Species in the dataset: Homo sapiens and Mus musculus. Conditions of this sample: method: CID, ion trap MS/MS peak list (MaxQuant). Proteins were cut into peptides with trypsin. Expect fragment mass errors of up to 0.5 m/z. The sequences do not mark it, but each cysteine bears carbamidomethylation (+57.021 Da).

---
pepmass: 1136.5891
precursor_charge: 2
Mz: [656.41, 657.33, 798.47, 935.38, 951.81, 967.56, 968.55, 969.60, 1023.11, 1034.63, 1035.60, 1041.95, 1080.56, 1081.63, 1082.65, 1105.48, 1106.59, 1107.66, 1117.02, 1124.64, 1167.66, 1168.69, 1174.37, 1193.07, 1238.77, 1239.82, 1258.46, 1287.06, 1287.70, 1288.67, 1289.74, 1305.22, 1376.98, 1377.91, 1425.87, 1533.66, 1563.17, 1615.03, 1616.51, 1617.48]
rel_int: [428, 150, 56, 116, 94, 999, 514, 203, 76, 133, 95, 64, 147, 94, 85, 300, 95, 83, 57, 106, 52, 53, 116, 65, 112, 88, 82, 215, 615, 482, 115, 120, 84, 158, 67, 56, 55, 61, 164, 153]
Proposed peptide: unassigned